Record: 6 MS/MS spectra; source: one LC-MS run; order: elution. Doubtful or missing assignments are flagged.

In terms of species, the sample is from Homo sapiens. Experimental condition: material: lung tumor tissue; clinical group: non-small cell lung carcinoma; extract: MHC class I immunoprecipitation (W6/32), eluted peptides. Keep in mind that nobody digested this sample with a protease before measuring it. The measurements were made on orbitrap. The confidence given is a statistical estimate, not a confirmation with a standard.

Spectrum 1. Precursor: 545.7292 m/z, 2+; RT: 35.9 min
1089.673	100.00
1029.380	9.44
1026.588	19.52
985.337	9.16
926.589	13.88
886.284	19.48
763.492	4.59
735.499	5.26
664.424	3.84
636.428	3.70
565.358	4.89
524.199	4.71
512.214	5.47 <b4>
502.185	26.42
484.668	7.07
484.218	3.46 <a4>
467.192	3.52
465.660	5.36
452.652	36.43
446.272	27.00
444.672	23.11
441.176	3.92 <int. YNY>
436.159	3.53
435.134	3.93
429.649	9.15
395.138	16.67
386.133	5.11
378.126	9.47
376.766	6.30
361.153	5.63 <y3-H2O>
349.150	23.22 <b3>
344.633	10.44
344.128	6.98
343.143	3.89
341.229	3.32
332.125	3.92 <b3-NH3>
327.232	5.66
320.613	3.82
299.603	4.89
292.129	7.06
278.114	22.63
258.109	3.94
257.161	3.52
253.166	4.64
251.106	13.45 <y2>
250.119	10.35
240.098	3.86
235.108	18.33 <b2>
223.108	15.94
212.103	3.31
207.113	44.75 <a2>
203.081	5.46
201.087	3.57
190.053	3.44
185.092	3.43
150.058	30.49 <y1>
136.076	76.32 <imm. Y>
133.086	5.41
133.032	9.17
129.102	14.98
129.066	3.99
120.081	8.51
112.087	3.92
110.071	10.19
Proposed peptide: AYNYAEQTM
Match probability: 85%
Lower-ranked matches: something else (confidence 15%)
Precursor error: +0.1 ppm
Species: Homo sapiens

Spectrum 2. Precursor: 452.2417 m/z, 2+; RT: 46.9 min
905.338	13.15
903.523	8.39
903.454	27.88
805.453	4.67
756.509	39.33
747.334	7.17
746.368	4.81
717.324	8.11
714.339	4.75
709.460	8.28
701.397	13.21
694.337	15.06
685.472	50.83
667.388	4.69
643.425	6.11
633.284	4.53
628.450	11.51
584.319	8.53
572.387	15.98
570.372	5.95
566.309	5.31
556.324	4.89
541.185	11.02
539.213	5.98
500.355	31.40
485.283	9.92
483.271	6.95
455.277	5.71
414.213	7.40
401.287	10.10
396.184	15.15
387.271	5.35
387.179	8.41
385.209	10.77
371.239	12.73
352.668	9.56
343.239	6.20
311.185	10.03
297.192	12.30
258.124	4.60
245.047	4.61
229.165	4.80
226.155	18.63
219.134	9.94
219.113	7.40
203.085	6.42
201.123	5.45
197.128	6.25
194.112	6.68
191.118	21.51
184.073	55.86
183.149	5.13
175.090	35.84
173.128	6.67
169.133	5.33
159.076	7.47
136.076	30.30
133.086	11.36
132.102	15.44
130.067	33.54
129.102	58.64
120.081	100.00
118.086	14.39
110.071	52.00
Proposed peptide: unassigned

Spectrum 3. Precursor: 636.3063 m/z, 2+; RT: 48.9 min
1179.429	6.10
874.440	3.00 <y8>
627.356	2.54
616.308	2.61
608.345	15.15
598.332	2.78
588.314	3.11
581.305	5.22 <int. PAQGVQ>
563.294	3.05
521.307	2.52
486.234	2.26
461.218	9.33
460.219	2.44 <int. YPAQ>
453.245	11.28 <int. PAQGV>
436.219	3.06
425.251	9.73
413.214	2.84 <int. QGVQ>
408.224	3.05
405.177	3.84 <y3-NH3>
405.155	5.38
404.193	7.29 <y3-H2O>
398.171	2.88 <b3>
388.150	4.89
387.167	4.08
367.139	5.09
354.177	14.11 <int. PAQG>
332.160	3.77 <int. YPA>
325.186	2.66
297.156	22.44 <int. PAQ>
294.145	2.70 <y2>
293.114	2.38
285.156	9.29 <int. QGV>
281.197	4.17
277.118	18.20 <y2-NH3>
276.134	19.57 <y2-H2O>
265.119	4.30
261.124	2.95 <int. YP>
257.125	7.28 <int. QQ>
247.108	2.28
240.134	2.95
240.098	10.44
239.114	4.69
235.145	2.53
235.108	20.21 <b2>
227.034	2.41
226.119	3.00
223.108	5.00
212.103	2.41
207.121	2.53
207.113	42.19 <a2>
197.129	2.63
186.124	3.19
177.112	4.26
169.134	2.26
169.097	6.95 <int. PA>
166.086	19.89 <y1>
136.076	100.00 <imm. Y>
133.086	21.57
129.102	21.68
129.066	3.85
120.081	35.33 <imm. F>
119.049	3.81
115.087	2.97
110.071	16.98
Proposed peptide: AYYPAQGVQQF
Match probability: 75%
Lower-ranked matches: something else (confidence 25%)

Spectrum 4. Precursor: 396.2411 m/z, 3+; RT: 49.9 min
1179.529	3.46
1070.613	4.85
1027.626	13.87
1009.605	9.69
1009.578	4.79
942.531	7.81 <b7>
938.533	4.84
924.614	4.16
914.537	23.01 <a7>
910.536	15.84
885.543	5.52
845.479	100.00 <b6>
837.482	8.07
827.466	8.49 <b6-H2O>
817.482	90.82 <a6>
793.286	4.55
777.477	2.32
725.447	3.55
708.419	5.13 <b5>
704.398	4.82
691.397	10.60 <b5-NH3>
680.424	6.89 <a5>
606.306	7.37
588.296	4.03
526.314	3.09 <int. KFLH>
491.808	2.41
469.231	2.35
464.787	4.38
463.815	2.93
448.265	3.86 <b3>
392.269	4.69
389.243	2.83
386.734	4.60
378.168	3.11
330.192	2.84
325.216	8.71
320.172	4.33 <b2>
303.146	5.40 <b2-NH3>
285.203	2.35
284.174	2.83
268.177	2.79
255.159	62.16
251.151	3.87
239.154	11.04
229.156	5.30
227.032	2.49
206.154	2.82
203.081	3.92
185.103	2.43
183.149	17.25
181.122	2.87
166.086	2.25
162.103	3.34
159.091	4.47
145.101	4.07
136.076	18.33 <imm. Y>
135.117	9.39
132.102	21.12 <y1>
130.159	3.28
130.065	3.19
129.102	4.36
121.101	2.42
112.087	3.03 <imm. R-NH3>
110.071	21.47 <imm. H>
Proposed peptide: YRKFLHPLL
Match probability: 98%
Precursor error: -0.7 ppm
Species: Homo sapiens

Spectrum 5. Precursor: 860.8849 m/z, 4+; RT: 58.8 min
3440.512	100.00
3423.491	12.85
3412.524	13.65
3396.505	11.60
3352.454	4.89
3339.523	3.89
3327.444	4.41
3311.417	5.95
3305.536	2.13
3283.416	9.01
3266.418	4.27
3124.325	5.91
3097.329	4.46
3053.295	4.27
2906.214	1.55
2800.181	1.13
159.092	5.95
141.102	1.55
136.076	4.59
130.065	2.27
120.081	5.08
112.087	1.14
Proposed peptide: none found

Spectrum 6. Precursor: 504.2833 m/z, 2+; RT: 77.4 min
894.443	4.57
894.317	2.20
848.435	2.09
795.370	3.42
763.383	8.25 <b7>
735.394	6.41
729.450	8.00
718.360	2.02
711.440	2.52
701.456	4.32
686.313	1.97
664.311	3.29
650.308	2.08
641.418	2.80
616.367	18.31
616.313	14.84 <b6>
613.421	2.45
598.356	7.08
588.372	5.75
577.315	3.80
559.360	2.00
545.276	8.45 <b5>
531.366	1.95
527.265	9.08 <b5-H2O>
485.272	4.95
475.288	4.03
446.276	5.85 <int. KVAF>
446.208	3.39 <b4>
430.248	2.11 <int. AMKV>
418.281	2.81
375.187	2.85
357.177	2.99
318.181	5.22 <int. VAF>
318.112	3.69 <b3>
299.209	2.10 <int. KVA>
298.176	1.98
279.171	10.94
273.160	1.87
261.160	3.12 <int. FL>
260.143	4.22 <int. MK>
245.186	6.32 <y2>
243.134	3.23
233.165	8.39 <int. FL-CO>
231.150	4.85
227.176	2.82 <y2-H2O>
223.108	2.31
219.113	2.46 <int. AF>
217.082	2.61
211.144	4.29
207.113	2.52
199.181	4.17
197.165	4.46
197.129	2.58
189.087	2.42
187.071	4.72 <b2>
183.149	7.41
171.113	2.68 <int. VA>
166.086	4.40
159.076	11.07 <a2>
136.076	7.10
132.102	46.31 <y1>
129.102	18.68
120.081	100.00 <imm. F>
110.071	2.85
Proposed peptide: DAMKVAFLI
Match probability: 95%
Precursor error: -0.1 ppm
Species: Homo sapiens